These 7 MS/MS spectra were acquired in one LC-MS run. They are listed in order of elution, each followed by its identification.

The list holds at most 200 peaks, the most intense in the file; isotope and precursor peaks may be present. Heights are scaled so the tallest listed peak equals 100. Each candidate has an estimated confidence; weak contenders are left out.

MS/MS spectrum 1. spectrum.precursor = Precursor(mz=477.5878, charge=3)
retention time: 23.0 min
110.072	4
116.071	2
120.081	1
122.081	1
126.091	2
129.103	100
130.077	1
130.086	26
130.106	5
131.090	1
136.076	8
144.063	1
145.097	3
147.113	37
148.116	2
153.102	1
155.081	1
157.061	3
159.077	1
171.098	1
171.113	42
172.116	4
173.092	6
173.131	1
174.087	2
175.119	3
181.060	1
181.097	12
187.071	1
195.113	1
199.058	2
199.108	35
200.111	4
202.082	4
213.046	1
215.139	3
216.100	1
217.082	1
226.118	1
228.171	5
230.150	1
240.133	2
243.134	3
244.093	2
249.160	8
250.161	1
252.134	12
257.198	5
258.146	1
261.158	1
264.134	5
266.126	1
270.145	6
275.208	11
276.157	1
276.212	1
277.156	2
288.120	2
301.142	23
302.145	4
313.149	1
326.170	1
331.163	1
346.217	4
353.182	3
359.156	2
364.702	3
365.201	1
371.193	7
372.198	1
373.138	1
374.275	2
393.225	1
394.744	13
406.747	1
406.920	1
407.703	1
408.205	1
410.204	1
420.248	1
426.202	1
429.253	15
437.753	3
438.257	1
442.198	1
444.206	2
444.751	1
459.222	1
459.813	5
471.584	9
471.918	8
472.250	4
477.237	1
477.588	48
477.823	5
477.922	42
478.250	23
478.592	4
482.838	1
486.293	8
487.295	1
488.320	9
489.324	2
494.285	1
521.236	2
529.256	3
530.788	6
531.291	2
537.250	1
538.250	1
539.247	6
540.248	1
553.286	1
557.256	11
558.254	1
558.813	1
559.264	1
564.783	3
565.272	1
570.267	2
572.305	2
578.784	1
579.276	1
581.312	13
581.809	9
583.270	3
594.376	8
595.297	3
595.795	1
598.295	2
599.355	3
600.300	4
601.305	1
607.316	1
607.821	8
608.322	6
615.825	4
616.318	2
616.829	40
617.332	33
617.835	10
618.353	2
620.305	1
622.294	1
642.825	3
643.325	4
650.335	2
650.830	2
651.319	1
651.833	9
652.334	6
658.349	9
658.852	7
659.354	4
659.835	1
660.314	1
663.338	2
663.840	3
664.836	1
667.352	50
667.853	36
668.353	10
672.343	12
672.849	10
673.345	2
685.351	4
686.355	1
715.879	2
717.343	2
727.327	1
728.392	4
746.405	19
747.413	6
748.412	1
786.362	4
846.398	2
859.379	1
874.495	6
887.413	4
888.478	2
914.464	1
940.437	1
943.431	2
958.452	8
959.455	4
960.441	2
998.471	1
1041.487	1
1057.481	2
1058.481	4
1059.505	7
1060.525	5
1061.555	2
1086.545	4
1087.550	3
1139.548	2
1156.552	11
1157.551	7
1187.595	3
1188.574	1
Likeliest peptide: PTATGEKEENVKK - 0.99
Calculated mass: 1429.7413 Da | Precursor mass error: +0.2 ppm | Intensity explained: 70% | Residues whose order the peaks leave open: G5-E6
Marked peaks: 147.113 is y1, 275.208 is y2, 374.275 is y3, 488.320 is y4, 746.405 is y6, 874.495 is y7, 437.753 is y7++, 530.788 is y9++, 581.312 is y10++, 616.829 is y11++, 667.352 is y12++, 199.108 is b2, 270.145 is b3, 371.193 is b4, 557.256 is b6, 685.351 is b7, 407.703 is b8++, 943.431 is b9, 1057.481 is b10, 1156.552 is b11, 578.784 is b11++, 642.825 is b12++, 129.103 is y1-H2O, 130.086 is y1-NH3, 257.198 is y2-H2O, 599.355 is y5-H2O, 728.392 is y6-H2O, 364.702 is y6-H2O++, 572.305 is y10-H2O++, 607.821 is y11-H2O++, 658.349 is y12-H2O++, 181.097 is b2-H2O, 252.134 is b3-H2O, 353.182 is b4-H2O, 410.204 is b5-H2O, 539.247 is b6-H2O, 570.267 is b11-NH3++, 171.113 is a2, 471.584 is p-H2O+++, 477.588 is p+++, 715.879 is p++, 145.097 is int TA-CO, 155.081 is int TA-H2O, 159.077 is int TG, 173.092 is int TA, 187.071 is int GE, 216.100 is int EN-CO, 228.171 is int VK, 230.150 is int EK-CO, 240.133 is int EK-H2O, 244.093 is int EN, 258.146 is int EK, 288.120 is int TGE, 331.163 is int TATG, 359.156 is int ATGE, 373.138 is int EEN, 444.206 is int GEKE, 130.106 is y1-H2O isotope, 131.090 is y1-NH3 isotope, 148.116 is y1 isotope, 172.116 is a2 isotope, 200.111 is b2 isotope, 276.212 is y2 isotope, 365.201 is y6-H2O++ isotope, 372.198 is b4 isotope, 408.205 is b8++ isotope, 438.257 is y7++ isotope, 471.918 is p-H2O+++ isotope, 472.250 is p-H2O+++ 2nd isotope, 477.922 is p+++ isotope, 489.324 is y4 isotope, 531.291 is y9++ isotope, 540.248 is b6-H2O isotope, 558.254 is b6 isotope, 581.809 is y10++ isotope, 608.322 is y11-H2O++ isotope, 617.332 is y11++ isotope, 617.835 is y11++ 2nd isotope, 643.325 is b12++ isotope, 658.852 is y12-H2O++ isotope, 659.354 is y12-H2O++ 2nd isotope, 667.853 is y12++ isotope, 668.353 is y12++ 2nd isotope, 686.355 is b7 isotope, 747.413 is y6 isotope, 748.412 is y6 2nd isotope, 1157.551 is b11 isotope

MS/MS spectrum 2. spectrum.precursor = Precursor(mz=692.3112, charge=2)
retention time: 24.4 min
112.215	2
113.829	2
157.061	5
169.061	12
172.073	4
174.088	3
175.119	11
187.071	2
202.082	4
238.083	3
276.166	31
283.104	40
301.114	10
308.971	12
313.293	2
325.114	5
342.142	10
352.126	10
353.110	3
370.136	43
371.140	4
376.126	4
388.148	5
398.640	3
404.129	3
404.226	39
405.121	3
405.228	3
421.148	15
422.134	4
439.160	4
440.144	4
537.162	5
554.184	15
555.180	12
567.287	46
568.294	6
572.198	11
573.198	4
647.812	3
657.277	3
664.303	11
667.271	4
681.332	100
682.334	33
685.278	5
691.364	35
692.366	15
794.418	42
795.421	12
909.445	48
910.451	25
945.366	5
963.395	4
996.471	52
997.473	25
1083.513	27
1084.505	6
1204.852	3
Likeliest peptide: EGNSSDINYQTR - 0.99
Calculated mass: 1382.6062 Da | Precursor mass error: +1.2 ppm | Intensity explained: 76% | Residues whose order the peaks leave open: E1-G2
Marked peaks: 175.119 is y1, 276.166 is y2, 404.226 is y3, 567.287 is y4, 681.332 is y5, 794.418 is y6, 909.445 is y7, 996.471 is y8, 1083.513 is y9, 187.071 is b2, 301.114 is b3, 388.148 is b4, 664.303 is y5-NH3, 169.061 is b2-H2O, 283.104 is b3-H2O, 370.136 is b4-H2O, 572.198 is b6-H2O, 685.278 is b7-H2O, 172.073 is int GN, 174.088 is int NS-CO, 202.082 is int NS, 371.140 is b4-H2O isotope, 405.228 is y3 isotope, 568.294 is y4 isotope, 573.198 is b6-H2O isotope, 682.334 is y5 isotope, 795.421 is y6 isotope, 910.451 is y7 isotope, 997.473 is y8 isotope

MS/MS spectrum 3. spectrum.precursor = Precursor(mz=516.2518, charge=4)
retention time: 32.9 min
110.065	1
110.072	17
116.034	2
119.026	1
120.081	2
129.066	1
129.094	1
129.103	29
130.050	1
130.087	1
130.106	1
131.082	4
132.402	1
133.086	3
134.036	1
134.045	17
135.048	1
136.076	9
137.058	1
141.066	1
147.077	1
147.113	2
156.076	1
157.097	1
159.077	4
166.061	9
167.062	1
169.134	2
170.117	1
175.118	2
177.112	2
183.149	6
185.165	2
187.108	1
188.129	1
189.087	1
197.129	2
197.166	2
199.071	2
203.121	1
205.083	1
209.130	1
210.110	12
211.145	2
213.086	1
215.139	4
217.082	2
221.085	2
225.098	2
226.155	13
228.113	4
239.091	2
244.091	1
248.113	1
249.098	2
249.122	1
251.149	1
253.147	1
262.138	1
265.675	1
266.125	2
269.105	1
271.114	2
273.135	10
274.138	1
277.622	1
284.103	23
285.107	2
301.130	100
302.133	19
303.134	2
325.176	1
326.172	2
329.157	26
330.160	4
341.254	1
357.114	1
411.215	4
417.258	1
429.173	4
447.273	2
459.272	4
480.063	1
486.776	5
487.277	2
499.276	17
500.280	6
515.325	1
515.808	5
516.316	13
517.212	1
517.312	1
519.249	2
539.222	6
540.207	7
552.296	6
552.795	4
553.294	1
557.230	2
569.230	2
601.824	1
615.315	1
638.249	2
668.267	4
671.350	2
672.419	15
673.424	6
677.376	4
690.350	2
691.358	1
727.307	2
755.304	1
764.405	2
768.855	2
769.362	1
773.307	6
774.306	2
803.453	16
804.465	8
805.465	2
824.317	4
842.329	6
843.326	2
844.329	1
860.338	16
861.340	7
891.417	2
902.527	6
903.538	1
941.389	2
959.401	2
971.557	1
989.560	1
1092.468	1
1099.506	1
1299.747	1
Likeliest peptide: YHPKPVLHMVSSEQHSAD - 0.99
Calculated mass: 2060.9738 Da | Precursor mass error: +2.1 ppm | Intensity explained: 54% | Residues whose order the peaks leave open: Y1-H2, P3-K4, P5-H8, S12-E13, H15-S16
Marked peaks: 134.045 is y1, 205.083 is y2, 429.173 is y4, 557.230 is y5, 773.307 is y7, 860.338 is y8, 959.401 is y9, 768.855 is y14++, 301.130 is b2, 486.776 is b8++, 552.296 is b9++, 601.824 is b10++, 116.034 is y1-H2O, 539.222 is y5-H2O, 540.207 is y5-NH3, 668.267 is y6-H2O, 755.304 is y7-H2O, 842.329 is y8-H2O, 941.389 is y9-H2O, 273.135 is a2, 131.082 is int SA-CO, 141.066 is int SA-H2O, 159.077 is int SA, 169.134 is int PV-CO, 187.108 is int VS, 189.087 is int SE-CO, 197.129 is int PV, 199.071 is int SE-H2O, 217.082 is int SE, 225.098 is int HS, 226.155 is int PK, 251.149 is int LH, 266.125 is int QH, 269.105 is int HM, 274.138 is int VSS, 447.273 is int PVLH, 672.419 is int PKPVLH, 677.376 is int PVLHMV, 110.072 is imm H, 136.076 is imm Y, 135.048 is y1 isotope, 302.133 is b2 isotope, 303.134 is b2 2nd isotope, 487.277 is b8++ isotope, 552.795 is b9++ isotope, 553.294 is b9++ 2nd isotope, 673.424 is int PKPVLH isotope, 769.362 is y14++ isotope, 774.306 is y7 isotope, 843.326 is y8-H2O isotope, 844.329 is y8-H2O 2nd isotope, 861.340 is y8 isotope

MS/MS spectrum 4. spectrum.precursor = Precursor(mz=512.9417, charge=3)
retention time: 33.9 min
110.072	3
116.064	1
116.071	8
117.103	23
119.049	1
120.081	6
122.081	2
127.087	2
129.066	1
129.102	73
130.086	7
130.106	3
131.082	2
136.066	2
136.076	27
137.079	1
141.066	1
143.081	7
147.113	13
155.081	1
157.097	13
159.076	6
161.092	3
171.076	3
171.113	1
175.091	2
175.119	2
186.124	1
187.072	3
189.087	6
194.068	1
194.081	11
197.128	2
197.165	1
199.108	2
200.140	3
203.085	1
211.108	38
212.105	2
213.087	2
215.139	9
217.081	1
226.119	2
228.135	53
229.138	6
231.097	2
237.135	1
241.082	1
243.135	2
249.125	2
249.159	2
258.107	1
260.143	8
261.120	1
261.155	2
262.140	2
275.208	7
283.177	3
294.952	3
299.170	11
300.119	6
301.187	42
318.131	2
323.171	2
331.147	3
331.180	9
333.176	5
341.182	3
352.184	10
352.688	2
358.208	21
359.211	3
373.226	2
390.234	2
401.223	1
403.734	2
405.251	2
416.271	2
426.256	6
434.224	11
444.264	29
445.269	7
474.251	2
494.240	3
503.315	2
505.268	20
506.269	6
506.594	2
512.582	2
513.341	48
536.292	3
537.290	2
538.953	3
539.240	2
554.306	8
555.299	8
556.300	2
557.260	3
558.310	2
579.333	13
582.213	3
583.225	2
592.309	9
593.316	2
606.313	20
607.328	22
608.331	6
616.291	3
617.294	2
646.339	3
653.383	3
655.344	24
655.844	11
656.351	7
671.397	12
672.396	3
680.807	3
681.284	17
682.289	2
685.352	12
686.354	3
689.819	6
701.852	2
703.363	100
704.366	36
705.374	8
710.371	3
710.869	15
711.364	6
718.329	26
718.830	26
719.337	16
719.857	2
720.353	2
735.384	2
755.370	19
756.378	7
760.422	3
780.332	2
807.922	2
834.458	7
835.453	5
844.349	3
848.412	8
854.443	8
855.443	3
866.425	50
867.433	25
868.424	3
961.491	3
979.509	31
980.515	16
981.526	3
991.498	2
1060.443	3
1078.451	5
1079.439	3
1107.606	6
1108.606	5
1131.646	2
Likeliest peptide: [Carbamyl]-RTEKIYPTATGEK - 0.99
Calculated mass: 1535.7944 Da | Precursor mass error: +5.8 ppm | Intensity explained: 39% | Residues whose order the peaks leave open: R1-E3, G11-E12
Marked peaks: 147.113 is y1, 333.176 is y3, 434.224 is y4, 505.268 is y5, 606.313 is y6, 703.363 is y7, 352.184 is y7++, 866.425 is y8, 979.509 is y9, 1107.606 is y10, 554.306 is y10++, 834.458 is b6, 129.102 is y1-H2O, 130.086 is y1-NH3, 685.352 is y7-H2O, 848.412 is y8-H2O, 961.491 is y9-H2O, 653.383 is b5-H2O, 405.251 is int KIY, 557.260 is int PTATGE, 136.076 is imm Y, 130.106 is y1-H2O isotope, 137.079 is imm Y isotope, 352.688 is y7++ isotope, 506.269 is y5 isotope, 686.354 is y7-H2O isotope, 704.366 is y7 isotope, 705.374 is y7 2nd isotope, 867.433 is y8 isotope, 980.515 is y9 isotope, 981.526 is y9 2nd isotope, 1108.606 is y10 isotope

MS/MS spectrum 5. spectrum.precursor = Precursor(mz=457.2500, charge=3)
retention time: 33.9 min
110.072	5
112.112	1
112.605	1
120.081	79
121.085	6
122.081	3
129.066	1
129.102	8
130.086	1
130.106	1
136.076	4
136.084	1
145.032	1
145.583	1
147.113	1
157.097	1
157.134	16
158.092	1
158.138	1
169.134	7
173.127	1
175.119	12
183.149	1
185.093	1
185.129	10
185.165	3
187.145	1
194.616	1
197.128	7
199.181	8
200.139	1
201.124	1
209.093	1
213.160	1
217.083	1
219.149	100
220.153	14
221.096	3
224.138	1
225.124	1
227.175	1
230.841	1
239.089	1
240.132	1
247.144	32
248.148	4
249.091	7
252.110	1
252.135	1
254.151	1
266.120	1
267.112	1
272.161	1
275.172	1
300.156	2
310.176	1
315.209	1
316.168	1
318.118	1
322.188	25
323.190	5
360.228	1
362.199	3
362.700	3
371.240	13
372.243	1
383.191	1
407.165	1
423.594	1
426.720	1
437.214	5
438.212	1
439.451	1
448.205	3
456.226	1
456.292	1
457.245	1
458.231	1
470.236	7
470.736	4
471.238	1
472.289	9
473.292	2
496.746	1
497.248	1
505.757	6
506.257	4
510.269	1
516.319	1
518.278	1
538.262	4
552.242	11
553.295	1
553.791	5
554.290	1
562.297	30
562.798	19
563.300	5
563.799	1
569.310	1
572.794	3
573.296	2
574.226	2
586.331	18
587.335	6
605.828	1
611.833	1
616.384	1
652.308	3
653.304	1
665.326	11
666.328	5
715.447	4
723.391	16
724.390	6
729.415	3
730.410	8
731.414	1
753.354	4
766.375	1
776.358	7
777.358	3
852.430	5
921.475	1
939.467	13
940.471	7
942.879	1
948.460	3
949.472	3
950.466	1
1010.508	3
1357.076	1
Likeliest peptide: FVLASEHNTPVR - 0.90
Calculated mass: 1368.7150 Da | Precursor mass error: +9.6 ppm | Intensity explained: 71% | Residues whose order the peaks leave open: P10-V11
Marked peaks: 175.119 is y1, 371.240 is y3, 472.289 is y4, 586.331 is y5, 723.391 is y6, 362.199 is y6++, 852.430 is y7, 426.720 is y7++, 939.467 is y8, 470.236 is y8++, 1010.508 is y9, 505.757 is y9++, 562.297 is y10++, 611.833 is y11++, 247.144 is b2, 360.228 is b3, 158.092 is y1-NH3, 569.310 is y5-NH3, 496.746 is y9-H2O++, 553.295 is y10-H2O++, 219.149 is a2, 457.245 is p+++, 157.134 is int LA-CO, 169.134 is int PV-CO, 185.129 is int LA, 185.165 is int VL-CO, 197.128 is int PV, 213.160 is int VL, 217.083 is int SE, 252.110 is int HN, 254.151 is int LAS-H2O, 272.161 is int LAS, 110.072 is imm H, 120.081 is imm F, 121.085 is imm F isotope, 158.138 is int LA-CO isotope, 220.153 is a2 isotope, 248.148 is b2 isotope, 372.243 is y3 isotope, 470.736 is y8++ isotope, 471.238 is y8++ 2nd isotope, 473.292 is y4 isotope, 497.248 is y9-H2O++ isotope, 506.257 is y9++ isotope, 562.798 is y10++ isotope, 563.300 is y10++ 2nd isotope, 563.799 is y10++ 3rd isotope, 587.335 is y5 isotope, 724.390 is y6 isotope, 940.471 is y8 isotope

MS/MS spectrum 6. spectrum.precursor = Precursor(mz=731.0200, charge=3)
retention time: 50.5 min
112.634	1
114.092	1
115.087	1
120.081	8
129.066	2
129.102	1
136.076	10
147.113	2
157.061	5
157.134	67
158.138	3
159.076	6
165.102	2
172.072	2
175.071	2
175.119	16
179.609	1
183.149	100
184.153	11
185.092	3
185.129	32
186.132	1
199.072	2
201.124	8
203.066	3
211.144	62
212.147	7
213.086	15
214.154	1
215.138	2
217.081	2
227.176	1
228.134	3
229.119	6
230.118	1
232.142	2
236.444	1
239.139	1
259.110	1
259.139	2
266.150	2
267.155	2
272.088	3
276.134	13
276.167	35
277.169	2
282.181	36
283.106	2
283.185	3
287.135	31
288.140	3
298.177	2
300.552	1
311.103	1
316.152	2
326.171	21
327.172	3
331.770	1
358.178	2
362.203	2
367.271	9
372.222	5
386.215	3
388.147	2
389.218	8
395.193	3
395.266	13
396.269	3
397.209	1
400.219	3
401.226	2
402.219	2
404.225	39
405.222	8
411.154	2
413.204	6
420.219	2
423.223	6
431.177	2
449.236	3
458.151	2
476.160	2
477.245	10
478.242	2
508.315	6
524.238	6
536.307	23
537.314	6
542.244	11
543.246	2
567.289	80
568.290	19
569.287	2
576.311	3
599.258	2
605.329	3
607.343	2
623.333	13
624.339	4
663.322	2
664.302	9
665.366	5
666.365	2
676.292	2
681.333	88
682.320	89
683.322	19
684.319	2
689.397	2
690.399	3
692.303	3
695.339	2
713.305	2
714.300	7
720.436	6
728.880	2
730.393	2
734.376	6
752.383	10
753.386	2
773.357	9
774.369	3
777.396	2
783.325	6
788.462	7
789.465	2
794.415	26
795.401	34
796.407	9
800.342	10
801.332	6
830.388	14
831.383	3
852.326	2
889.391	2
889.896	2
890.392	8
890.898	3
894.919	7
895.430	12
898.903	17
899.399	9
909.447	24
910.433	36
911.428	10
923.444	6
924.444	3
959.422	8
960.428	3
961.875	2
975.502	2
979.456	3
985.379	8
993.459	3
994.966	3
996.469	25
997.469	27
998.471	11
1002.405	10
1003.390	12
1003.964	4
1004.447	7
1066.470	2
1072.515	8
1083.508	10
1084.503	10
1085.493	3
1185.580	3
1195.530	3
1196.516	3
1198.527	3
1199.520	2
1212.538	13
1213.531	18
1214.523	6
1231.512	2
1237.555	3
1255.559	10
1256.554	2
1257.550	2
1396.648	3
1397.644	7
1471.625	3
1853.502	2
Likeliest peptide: AIPIPDLSEGN[Deamidated]SSDINYQTR - 0.99
Calculated mass: 2190.0441 Da | Precursor mass error: -2.7 ppm | Intensity explained: 60% | Residues whose order the peaks leave open: A1-I2, P5-D6, S8-E9
Marked peaks: 175.119 is y1, 276.167 is y2, 404.225 is y3, 567.289 is y4, 681.333 is y5, 794.415 is y6, 909.447 is y7, 996.469 is y8, 1083.508 is y9, 1198.527 is y10, 1255.559 is y11, 1471.625 is y13, 898.903 is y16++, 1003.964 is y18++, 185.129 is b2, 282.181 is b3, 395.266 is b4, 607.343 is b6, 720.436 is b7, 1397.644 is b14, 259.139 is y2-NH3, 386.215 is y3-H2O, 663.322 is y5-H2O, 664.302 is y5-NH3, 777.396 is y6-NH3, 979.456 is y8-NH3, 1066.470 is y9-NH3, 1237.555 is y11-H2O, 890.392 is y16-NH3++, 994.966 is y18-H2O++, 157.134 is a2, 367.271 is a4, 157.061 is int SS-H2O, 175.071 is int SS, 183.149 is int IP-CO, 185.092 is int PD-CO, 199.072 is int SE-H2O, 201.124 is int LS, 203.066 is int N[Deamidated]S, 211.144 is int IP, 213.086 is int PD, 217.081 is int SE, 228.134 is int IN, 229.119 is int DL, 316.152 is int DLS, 326.171 is int IPD, 413.204 is int PDLS, 423.223 is int PIPD, 536.307 is int PIPDL, 542.244 is int PDLSE, 136.076 is imm Y, 158.138 is a2 isotope, 184.153 is int IP-CO isotope, 186.132 is b2 isotope, 212.147 is int IP isotope, 277.169 is y2 isotope, 283.185 is b3 isotope, 327.172 is int IPD isotope, 396.269 is b4 isotope, 537.314 is int PIPDL isotope, 543.246 is int PDLSE isotope, 568.290 is y4 isotope, 890.898 is y16-NH3++ isotope, 899.399 is y16++ isotope, 997.469 is y8 isotope, 998.471 is y8 2nd isotope, 1084.503 is y9 isotope, 1256.554 is y11 isotope, 1257.550 is y11 2nd isotope

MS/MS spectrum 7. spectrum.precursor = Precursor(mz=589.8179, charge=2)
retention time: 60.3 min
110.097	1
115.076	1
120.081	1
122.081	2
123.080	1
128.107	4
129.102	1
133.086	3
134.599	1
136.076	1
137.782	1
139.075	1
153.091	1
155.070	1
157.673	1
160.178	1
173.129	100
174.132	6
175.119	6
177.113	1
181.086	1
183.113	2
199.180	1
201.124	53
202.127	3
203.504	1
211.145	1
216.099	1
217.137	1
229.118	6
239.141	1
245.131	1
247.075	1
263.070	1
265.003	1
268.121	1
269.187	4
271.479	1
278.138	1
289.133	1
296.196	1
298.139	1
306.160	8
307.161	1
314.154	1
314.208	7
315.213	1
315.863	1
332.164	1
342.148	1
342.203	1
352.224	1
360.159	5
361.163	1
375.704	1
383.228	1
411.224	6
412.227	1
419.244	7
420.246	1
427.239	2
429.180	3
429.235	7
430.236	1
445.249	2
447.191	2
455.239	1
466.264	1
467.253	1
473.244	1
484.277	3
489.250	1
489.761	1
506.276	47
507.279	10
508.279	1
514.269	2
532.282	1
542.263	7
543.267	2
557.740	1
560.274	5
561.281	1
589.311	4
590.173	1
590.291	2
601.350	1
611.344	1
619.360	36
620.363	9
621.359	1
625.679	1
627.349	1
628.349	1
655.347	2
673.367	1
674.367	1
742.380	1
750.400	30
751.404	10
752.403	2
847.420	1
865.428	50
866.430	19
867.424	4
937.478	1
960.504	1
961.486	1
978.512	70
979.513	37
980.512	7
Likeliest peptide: SILDMISLMR - 0.99
Calculated mass: 1177.6199 Da | Precursor mass error: +1.1 ppm | Intensity explained: 91% | Residues whose order the peaks leave open: S1-I2
Marked peaks: 175.119 is y1, 306.160 is y2, 419.244 is y3, 506.276 is y4, 619.360 is y5, 750.400 is y6, 375.704 is y6++, 865.428 is y7, 978.512 is y8, 489.761 is y8++, 201.124 is b2, 314.208 is b3, 429.235 is b4, 560.274 is b5, 289.133 is y2-NH3, 489.250 is y4-NH3, 601.350 is y5-H2O, 847.420 is y7-H2O, 960.504 is y8-H2O, 961.486 is y8-NH3, 183.113 is b2-H2O, 296.196 is b3-H2O, 411.224 is b4-H2O, 542.263 is b5-H2O, 655.347 is b6-H2O, 742.380 is b7-H2O, 173.129 is a2, 532.282 is a5, 217.137 is int MI-CO, 229.118 is int LD, 245.131 is int MI, 247.075 is int DM, 314.154 is int MIS-H2O, 332.164 is int MIS, 342.203 is int ILD, 360.159 is int LDM, 445.249 is int MISL, 447.191 is int DMIS, 473.244 is int ILDM, 174.132 is a2 isotope, 202.127 is b2 isotope, 307.161 is y2 isotope, 315.213 is b3 isotope, 361.163 is int LDM isotope, 412.227 is b4-H2O isotope, 420.246 is y3 isotope, 430.236 is b4 isotope, 507.279 is y4 isotope, 508.279 is y4 2nd isotope, 543.267 is b5-H2O isotope, 561.281 is b5 isotope, 620.363 is y5 isotope, 751.404 is y6 isotope, 752.403 is y6 2nd isotope, 866.430 is y7 isotope, 979.513 is y8 isotope, 980.512 is y8 2nd isotope

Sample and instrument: Sample: Homo sapiens. Frag. method: HCD.